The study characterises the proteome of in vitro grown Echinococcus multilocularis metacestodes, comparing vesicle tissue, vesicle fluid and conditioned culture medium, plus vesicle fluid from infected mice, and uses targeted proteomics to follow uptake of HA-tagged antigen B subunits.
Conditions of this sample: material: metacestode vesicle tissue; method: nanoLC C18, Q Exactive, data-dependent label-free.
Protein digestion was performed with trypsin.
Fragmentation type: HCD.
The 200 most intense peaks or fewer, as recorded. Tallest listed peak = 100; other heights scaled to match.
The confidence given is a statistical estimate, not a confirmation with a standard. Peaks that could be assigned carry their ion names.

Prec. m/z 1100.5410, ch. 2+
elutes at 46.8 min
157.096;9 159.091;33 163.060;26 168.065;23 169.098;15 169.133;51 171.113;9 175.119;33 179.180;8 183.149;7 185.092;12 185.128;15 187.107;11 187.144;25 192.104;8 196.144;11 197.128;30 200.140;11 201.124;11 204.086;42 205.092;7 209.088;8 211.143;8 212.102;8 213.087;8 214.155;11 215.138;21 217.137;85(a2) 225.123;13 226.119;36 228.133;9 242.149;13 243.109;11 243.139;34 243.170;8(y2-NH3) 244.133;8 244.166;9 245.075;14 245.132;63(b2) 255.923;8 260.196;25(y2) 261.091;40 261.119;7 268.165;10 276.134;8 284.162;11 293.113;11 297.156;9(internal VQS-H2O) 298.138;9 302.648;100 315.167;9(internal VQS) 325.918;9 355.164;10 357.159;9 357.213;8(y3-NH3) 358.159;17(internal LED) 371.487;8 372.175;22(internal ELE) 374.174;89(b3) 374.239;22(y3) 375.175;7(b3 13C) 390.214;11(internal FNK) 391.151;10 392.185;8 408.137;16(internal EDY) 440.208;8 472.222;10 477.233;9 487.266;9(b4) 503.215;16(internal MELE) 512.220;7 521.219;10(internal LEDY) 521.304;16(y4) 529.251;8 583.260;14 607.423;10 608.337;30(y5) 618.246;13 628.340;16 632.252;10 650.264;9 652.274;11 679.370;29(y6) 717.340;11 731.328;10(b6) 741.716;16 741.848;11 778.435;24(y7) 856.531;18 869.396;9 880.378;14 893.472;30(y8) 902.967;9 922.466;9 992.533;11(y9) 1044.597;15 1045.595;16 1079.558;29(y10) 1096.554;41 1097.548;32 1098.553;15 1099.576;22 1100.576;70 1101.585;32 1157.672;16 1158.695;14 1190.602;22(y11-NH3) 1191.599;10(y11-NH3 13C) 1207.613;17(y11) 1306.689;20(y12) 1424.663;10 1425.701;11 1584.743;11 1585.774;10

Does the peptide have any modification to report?
Negative.

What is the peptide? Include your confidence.
IMELEDYVQSVDVASFNKL (confidence 99%)

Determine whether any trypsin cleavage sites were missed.
1 missed: after K18.